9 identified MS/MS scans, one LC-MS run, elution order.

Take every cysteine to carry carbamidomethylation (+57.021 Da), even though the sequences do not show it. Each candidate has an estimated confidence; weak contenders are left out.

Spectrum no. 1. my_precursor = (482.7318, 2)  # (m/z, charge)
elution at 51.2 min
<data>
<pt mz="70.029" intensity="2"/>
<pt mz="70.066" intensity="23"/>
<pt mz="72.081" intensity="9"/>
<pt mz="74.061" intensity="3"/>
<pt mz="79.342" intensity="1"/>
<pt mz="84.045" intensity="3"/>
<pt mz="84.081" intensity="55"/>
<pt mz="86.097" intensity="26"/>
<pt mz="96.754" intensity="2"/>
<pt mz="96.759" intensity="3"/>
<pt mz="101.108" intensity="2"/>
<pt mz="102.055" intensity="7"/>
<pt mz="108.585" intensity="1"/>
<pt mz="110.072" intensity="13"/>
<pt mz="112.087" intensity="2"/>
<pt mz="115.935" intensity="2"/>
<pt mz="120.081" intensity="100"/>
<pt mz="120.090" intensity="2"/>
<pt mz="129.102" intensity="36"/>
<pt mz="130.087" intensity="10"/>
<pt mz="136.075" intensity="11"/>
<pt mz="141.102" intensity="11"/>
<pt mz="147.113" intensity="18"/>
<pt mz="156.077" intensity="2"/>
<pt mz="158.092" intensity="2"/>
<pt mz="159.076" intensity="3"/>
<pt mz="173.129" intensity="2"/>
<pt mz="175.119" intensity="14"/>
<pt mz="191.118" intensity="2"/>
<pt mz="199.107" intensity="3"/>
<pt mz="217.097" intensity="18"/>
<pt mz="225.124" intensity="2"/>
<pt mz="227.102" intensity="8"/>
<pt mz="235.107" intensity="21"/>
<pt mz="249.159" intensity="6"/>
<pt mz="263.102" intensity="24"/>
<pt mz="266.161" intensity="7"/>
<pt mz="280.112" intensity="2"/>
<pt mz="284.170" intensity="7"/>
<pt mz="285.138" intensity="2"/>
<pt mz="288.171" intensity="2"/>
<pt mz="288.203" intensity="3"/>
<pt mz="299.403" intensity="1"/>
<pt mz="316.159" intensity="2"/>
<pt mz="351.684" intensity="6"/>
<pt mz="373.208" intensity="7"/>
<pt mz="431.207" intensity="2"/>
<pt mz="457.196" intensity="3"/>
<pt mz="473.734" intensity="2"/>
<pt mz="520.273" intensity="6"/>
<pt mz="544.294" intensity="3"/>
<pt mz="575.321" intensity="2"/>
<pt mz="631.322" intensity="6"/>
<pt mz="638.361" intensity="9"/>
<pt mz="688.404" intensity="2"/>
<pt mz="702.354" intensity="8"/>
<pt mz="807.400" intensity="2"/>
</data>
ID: FDASIM(ox)HK (0.99)
Elemental formula: C42H65N11O13S
Assignments: y1 at 147.11 | y2 at 284.17 | y3 at 431.21 | y4 at 544.29 | y5 at 631.32 | y6 at 702.35 | y6²⁺ at 351.68 | b2 at 263.10 | y1-H2O at 129.10 | y1-NH3 at 130.09 | y2-H2O at 266.16 | y6-CH4SO at 638.36 | a2 at 235.11 | internal-AS at 159.08 | K-NH3 immonium at 84.08 | L/I immonium at 86.10 | K immonium at 101.11 | H immonium at 110.07 | F immonium at 120.08

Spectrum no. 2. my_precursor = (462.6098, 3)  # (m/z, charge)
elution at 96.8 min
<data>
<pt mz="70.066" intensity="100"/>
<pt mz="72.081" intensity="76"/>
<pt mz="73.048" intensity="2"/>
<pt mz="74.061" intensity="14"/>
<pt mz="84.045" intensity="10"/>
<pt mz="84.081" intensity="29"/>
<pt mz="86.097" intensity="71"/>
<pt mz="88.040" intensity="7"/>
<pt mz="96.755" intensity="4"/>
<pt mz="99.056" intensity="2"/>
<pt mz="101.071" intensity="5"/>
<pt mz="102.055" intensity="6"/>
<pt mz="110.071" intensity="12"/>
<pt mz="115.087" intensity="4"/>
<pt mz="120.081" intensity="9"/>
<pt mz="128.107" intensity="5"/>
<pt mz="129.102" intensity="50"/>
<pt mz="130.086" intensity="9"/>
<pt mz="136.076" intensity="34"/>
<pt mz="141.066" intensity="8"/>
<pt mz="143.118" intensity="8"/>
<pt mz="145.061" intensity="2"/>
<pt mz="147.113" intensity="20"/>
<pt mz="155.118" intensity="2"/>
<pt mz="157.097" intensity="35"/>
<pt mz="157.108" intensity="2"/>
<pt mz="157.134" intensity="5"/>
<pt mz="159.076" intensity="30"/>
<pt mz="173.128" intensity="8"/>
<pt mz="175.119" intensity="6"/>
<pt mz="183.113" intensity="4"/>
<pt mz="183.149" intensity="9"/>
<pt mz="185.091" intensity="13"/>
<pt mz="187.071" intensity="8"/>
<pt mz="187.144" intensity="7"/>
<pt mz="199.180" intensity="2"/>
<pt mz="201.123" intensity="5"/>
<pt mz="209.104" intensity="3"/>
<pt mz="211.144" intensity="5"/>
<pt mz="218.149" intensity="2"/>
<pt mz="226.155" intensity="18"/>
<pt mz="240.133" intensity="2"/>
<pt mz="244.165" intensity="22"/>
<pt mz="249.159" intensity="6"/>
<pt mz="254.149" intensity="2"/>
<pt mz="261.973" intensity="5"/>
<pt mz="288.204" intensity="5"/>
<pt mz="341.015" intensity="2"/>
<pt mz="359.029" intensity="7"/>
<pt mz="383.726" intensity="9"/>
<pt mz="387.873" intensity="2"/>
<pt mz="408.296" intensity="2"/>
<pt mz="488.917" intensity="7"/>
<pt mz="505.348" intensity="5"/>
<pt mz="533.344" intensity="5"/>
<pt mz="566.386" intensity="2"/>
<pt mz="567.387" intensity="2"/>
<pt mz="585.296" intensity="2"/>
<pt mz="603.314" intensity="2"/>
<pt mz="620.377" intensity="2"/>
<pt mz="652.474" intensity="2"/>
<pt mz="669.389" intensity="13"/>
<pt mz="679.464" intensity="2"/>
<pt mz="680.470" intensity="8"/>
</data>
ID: SPPKPLPPIQSPK (0.99)
Elemental formula: C65H108N16O17
Assignments: y1 at 147.11 | y1²⁺ at 74.06 | y2 at 244.17 | y6 at 669.39 | y7²⁺ at 383.73 | b2 at 185.09 | b5²⁺ at 254.15 | b6 at 620.38 | y1-H2O at 129.10 | y1-NH3 at 130.09 | y2-H2O at 226.16 | a2 at 157.10 | internal-PL-CO at 183.15 | internal-PL at 211.14 | internal-PPKPL at 533.34 | P immonium at 70.07 | Q-NH3 immonium at 84.05 | K-NH3 immonium at 84.08 | L/I immonium at 86.10 | Q immonium at 101.07

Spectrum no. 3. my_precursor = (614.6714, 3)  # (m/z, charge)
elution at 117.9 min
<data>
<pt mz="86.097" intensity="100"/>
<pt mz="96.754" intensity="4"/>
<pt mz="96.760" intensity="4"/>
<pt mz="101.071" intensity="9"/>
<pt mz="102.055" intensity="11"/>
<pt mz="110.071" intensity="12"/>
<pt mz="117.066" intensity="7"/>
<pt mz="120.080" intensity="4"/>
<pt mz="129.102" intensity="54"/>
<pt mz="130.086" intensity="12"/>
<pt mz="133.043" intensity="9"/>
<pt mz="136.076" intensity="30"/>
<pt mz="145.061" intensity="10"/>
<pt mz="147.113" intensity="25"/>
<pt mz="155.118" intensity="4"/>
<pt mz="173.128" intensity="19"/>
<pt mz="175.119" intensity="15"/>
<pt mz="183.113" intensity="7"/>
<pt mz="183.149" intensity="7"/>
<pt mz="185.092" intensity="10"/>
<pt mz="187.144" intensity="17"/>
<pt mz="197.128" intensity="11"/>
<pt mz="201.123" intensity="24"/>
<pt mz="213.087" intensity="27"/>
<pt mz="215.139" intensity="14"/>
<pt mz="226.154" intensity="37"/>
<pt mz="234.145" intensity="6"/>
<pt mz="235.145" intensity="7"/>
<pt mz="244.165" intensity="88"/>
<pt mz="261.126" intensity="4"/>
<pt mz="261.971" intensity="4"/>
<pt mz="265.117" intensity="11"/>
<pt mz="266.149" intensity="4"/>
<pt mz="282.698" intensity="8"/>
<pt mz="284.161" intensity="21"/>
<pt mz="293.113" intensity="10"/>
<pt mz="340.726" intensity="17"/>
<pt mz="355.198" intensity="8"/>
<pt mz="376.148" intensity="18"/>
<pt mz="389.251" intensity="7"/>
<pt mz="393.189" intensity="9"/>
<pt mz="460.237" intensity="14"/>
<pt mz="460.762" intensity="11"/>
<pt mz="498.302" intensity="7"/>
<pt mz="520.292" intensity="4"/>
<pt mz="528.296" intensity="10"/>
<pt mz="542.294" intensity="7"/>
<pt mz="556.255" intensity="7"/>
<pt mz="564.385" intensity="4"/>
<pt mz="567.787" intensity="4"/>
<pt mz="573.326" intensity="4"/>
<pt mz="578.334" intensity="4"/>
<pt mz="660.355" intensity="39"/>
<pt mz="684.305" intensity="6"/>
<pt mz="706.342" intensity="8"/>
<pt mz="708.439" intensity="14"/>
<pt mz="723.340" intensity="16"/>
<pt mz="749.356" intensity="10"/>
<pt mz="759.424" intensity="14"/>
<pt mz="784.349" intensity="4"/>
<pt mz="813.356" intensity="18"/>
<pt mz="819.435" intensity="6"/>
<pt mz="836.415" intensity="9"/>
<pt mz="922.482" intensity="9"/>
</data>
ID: SGPKKPLPDYVSISEPK (0.99)
Elemental formula: C84H136N20O26
Assignments: y1 at 147.11 | y2 at 244.17 | y4 at 460.24 | y5 at 573.33 | y6 at 660.36 | y7 at 759.42 | y8 at 922.48 | y10²⁺ at 567.79 | b2 at 145.06 | b5 at 498.30 | b7 at 708.44 | b9²⁺ at 460.76 | b10²⁺ at 542.29 | y1-H2O at 129.10 | y1-NH3 at 130.09 | y2-H2O at 226.15 | y3-H2O at 355.20 | b6-NH3 at 578.33 | a2 at 117.07 | internal-SI-CO at 173.13 | internal-SI-H2O at 183.11 | internal-PD-CO at 185.09 | internal-SI at 201.12 | internal-PD at 213.09 | internal-PDY at 376.15 | internal-PKKPL at 564.39 | L/I immonium at 86.10 | E immonium at 102.06 | Y immonium at 136.08

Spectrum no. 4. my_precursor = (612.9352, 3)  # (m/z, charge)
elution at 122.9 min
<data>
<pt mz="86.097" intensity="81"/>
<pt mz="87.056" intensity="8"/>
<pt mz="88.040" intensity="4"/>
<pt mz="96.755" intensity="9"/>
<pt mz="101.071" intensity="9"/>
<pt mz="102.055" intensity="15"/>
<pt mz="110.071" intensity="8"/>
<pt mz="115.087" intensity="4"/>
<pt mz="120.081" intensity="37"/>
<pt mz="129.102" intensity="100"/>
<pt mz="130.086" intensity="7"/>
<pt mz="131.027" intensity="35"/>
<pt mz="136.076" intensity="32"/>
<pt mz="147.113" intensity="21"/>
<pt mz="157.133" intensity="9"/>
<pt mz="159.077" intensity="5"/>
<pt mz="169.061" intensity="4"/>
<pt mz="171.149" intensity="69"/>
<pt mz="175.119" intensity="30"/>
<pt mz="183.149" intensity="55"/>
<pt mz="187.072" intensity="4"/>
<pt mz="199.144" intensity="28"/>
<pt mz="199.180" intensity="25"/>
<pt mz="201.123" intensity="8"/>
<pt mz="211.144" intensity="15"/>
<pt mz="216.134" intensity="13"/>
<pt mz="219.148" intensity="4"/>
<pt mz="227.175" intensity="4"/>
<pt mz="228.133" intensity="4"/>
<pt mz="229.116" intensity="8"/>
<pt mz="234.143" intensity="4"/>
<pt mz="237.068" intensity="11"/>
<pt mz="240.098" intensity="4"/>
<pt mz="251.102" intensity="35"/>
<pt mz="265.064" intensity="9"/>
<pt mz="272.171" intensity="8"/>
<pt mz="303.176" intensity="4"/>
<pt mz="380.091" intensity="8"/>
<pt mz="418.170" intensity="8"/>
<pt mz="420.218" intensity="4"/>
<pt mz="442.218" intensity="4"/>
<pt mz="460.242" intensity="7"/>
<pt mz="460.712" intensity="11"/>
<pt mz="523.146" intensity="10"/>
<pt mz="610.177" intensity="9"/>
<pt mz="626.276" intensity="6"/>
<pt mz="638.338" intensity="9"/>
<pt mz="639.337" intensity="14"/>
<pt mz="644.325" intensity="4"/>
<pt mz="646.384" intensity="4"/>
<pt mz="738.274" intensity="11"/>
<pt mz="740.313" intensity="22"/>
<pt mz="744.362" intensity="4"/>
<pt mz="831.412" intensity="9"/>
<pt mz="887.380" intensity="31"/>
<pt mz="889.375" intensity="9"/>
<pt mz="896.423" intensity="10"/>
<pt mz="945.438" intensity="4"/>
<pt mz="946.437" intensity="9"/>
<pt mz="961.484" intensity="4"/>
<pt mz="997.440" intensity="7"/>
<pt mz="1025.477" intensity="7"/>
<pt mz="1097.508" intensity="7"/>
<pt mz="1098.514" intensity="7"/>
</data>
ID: MYDDSKPIFNCYQR (0.90)
Elemental formula: C80H117N21O25S2
Assignments: y1 at 175.12 | y2 at 303.18 | y4 at 626.28 | y5 at 740.31 | y6 at 887.38 | b9 at 1097.51 | L/I immonium at 86.10 | N immonium at 87.06 | D immonium at 88.04 | Q immonium at 101.07 | F immonium at 120.08 | Y immonium at 136.08 | b9+i at 1098.51

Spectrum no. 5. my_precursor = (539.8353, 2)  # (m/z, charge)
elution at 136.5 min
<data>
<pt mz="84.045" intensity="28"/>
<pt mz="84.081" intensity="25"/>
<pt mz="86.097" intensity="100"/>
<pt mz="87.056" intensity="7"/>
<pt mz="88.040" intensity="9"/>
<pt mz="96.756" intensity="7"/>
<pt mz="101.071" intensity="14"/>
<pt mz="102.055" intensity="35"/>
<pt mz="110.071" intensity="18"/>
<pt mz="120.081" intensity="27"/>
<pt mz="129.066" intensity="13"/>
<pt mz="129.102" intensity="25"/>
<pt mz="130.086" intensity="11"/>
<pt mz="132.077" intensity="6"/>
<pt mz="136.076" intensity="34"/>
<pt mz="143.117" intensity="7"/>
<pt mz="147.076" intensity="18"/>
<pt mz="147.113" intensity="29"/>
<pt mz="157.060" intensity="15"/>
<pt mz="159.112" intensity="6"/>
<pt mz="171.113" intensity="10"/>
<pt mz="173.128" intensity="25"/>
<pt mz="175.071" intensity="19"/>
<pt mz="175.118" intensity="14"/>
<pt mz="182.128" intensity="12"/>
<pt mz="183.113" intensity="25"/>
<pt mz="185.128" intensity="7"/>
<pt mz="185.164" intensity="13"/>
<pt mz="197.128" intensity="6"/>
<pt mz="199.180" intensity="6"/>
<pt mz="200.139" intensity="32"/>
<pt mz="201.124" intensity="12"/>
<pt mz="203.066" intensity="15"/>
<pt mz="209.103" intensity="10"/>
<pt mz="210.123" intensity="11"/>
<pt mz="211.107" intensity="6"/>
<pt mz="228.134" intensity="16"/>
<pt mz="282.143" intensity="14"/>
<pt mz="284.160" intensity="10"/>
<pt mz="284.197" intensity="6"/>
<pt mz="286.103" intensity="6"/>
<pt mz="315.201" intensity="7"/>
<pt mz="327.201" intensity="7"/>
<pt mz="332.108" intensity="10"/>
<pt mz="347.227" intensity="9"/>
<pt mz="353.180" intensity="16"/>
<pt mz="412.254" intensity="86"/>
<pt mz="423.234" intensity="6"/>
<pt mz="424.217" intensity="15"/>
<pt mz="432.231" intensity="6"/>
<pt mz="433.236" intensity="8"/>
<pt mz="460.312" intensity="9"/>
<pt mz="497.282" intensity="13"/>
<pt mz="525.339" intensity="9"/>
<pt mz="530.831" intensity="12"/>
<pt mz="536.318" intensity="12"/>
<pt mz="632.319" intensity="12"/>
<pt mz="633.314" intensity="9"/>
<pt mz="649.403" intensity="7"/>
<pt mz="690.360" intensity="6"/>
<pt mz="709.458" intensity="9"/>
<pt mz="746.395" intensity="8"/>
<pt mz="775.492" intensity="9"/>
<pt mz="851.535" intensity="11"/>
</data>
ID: QVAAALIPPAK (0.99)
Elemental formula: C50H87N13O13
Assignments: y1 at 147.11 | y3 at 315.20 | y4 at 412.25 | y5 at 525.34 | y7 at 709.46 | y9 at 851.54 | b2 at 228.13 | y1-H2O at 129.10 | y1-NH3 at 130.09 | y2-NH3 at 201.12 | b2-H2O at 210.12 | b2-NH3 at 211.11 | b3-NH3 at 282.14 | b4-NH3 at 353.18 | b5-H2O at 423.23 | b5-NH3 at 424.22 | b6-H2O at 536.32 | b7-H2O at 649.40 | a1 at 101.07 | a2 at 200.14 | prec-H2O²⁺ at 530.83 | internal-VA-CO at 143.12 | internal-VA at 171.11 | internal-AL at 185.13 | internal-AAAL at 327.20 | Q-NH3 immonium at 84.05 | K-NH3 immonium at 84.08 | L/I immonium at 86.10

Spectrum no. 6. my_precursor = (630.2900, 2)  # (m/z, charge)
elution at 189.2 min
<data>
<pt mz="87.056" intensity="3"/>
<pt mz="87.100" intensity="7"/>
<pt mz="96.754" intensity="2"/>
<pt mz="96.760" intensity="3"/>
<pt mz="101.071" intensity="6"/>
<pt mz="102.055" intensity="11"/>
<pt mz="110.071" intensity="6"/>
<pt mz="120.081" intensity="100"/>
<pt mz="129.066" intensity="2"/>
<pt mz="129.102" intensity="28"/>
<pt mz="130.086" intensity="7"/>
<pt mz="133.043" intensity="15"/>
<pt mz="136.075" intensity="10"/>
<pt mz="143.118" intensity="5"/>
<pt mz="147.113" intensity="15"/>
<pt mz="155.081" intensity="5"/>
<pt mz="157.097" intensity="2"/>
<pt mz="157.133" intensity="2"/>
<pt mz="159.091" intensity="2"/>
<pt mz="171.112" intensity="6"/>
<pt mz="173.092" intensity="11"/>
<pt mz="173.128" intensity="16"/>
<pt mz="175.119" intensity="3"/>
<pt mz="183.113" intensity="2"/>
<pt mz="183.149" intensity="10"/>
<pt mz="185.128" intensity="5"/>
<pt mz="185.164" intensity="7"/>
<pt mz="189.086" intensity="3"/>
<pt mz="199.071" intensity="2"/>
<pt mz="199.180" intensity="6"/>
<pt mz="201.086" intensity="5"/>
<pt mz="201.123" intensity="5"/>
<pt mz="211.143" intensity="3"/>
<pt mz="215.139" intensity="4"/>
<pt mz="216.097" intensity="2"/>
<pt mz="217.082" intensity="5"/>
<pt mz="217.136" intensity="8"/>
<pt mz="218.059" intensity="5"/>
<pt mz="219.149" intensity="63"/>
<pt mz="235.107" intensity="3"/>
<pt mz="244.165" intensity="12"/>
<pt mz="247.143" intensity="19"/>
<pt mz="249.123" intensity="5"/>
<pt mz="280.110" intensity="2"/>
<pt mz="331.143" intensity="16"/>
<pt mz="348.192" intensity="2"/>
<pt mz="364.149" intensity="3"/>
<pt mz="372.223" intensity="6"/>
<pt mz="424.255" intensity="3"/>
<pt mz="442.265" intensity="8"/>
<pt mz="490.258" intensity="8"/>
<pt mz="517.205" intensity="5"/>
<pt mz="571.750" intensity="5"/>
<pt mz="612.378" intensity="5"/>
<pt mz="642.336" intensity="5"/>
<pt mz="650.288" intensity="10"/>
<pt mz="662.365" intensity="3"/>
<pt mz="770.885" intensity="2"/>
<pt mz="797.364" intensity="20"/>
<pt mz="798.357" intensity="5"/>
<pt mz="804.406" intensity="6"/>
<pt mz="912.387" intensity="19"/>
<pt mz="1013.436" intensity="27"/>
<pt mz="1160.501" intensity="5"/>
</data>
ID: VFTDFCSLRD (0.99)
Elemental formula: C55H82N14O18S
Assignments: y4 at 490.26 | y5 at 650.29 | y6 at 797.36 | y7 at 912.39 | y8 at 1013.44 | y9 at 1160.50 | b2 at 247.14 | b3 at 348.19 | y9-H2O²⁺ at 571.75 | a2 at 219.15 | internal-SL-CO at 173.13 | internal-SL-H2O at 183.11 | internal-TD-CO at 189.09 | internal-TD-H2O at 199.07 | internal-SL at 201.12 | internal-TD at 217.08 | internal-FT at 249.12 | internal-FTD at 364.15 | F immonium at 120.08 | C(cam) immonium at 133.04

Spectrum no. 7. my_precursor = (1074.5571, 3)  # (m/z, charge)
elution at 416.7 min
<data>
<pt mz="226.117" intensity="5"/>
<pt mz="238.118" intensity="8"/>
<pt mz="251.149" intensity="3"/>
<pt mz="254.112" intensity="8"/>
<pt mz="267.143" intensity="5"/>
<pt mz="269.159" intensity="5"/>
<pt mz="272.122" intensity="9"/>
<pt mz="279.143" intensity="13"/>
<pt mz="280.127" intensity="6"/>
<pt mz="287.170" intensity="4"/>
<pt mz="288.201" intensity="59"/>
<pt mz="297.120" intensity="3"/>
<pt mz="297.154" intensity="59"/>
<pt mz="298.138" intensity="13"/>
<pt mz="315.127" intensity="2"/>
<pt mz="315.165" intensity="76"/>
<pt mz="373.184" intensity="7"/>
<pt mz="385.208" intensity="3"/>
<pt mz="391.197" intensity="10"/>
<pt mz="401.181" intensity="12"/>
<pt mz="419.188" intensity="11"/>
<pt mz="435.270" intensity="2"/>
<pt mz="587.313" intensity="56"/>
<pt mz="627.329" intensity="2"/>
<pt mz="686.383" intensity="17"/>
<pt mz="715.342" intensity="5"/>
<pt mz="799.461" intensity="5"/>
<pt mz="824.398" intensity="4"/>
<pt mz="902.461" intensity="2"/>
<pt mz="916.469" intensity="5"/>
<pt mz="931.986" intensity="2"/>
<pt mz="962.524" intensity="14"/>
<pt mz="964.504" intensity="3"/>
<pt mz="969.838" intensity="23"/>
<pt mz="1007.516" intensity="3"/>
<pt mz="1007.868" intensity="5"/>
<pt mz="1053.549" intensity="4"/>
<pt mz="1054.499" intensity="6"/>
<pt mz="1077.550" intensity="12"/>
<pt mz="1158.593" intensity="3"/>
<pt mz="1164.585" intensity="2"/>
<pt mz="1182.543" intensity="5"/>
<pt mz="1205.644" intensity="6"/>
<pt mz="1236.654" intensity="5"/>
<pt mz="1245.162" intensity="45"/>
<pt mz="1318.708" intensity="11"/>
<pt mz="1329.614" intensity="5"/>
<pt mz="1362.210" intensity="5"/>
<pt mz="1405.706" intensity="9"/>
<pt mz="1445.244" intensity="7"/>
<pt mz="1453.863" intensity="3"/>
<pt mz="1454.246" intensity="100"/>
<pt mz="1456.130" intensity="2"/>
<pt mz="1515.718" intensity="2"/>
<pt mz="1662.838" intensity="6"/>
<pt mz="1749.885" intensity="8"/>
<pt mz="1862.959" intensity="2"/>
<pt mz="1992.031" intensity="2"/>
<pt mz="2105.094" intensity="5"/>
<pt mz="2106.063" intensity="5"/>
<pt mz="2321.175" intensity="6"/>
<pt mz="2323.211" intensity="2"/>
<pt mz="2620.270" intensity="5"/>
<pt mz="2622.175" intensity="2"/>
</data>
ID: NSIPSSFPTSVLELSSQELKDYIVPSDLR (0.99)
Elemental formula: C143H229N35O49
Assignments: y2 at 288.20 | y5 at 587.31 | y6 at 686.38 | y7 at 799.46 | y8 at 962.52 | y9 at 1077.55 | y10 at 1205.64 | y14 at 1662.84 | y15 at 1749.89 | y16 at 1862.96 | y16²⁺ at 931.99 | y17 at 1992.03 | y18 at 2105.09 | y22²⁺ at 1245.16 | y23²⁺ at 1318.71 | y24²⁺ at 1362.21 | y25²⁺ at 1405.71 | y26²⁺ at 1454.25 | y26³⁺ at 969.84 | b3 at 315.17 | y22-NH3²⁺ at 1236.65 | y26-H2O²⁺ at 1445.24 | b3-H2O at 297.15 | b3-NH3 at 298.14 | b7-H2O at 715.34 | a3 at 287.17 | internal-PSS-H2O at 254.11 | internal-PSS at 272.12 | internal-SIPS at 385.21 | internal-PSSF at 419.19 | internal-PTSVLE at 627.33

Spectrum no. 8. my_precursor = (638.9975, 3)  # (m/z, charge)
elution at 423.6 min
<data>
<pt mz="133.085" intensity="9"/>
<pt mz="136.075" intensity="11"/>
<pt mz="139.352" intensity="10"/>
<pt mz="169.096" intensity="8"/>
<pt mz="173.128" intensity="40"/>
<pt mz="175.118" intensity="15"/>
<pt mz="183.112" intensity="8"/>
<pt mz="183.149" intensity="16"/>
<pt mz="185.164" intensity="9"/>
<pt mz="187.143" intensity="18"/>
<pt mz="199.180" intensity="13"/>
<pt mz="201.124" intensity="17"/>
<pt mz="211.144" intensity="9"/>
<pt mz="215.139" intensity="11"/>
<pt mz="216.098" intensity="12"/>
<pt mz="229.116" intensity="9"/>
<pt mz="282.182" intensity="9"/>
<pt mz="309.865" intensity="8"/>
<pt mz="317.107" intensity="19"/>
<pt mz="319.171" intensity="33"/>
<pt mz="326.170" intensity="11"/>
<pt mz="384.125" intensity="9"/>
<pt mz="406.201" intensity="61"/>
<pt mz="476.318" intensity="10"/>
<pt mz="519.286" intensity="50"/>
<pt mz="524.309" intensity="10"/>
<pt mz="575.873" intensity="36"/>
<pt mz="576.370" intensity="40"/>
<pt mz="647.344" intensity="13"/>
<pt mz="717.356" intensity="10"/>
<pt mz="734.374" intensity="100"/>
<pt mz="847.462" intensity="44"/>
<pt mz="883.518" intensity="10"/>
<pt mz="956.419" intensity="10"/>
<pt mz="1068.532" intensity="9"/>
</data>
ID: DSNIDPIAELLSQLSGSR (0.90)
Elemental formula: C80H135N23O31
Assignments: y1 at 175.12 | y3 at 319.17 | y4 at 406.20 | y5 at 519.29 | y6 at 647.34 | y7 at 734.37 | y8 at 847.46 | b3 at 317.11 | y7-NH3 at 717.36 | internal-LS-CO at 173.13 | internal-LS-H2O at 183.11 | internal-PI-CO at 183.15 | internal-LS at 201.12 | internal-PI at 211.14 | internal-SQ at 216.10 | internal-ID at 229.12 | internal-PIA at 282.18 | internal-IDP at 326.17 | internal-PIAEL at 524.31

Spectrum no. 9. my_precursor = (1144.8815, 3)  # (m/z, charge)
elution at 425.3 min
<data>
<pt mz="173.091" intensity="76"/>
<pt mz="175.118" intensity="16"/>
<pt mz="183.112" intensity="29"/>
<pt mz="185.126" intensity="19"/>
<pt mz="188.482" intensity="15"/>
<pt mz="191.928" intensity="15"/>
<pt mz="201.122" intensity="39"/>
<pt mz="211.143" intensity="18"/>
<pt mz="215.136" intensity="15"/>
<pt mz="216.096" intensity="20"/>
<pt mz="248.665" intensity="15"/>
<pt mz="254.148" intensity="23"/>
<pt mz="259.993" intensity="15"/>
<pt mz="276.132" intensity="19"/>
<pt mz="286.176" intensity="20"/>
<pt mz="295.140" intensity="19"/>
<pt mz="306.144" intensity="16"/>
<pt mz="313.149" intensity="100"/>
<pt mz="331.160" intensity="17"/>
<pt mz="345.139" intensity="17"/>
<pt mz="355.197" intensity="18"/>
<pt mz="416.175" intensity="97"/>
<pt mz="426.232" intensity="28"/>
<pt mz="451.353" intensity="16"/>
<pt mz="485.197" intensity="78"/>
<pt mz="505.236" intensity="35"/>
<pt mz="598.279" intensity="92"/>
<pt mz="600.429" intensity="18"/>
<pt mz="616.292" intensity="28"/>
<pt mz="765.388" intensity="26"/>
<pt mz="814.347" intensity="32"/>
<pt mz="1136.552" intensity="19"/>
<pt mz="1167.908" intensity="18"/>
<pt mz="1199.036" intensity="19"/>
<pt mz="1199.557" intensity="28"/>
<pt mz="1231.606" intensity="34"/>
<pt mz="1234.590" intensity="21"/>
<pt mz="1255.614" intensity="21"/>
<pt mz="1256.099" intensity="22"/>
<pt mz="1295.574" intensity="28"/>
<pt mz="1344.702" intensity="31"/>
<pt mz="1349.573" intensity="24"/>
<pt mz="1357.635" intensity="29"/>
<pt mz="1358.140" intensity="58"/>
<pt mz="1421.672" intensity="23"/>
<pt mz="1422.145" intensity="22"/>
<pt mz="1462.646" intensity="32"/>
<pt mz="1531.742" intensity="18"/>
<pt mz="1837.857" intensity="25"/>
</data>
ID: TAISAFQGFLTLSEEFEVLDEIDKEDGWDK (0.90)
Elemental formula: C155H230N34O54
Assignments: y4 at 505.24 | y11 at 1349.57 | y12 at 1462.65 | y15 at 1837.86 | y20²⁺ at 1199.04 | y21²⁺ at 1255.61 | y23²⁺ at 1357.64 | y24²⁺ at 1421.67 | b2 at 173.09 | b3 at 286.18 | y3-NH3²⁺ at 216.10 | b4-H2O at 355.20 | b5-H2O at 426.23 | internal-SAF at 306.14 | y23²⁺+i at 1358.14

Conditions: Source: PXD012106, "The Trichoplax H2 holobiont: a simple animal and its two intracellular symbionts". Sample from Trichoplax sp. H2. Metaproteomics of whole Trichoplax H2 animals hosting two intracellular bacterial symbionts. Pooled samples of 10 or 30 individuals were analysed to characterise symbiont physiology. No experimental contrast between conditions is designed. Recorded for this sample: material: whole animals. Cleaved with trypsin. MS/MS on Q Exactive, fragmentation by HCD.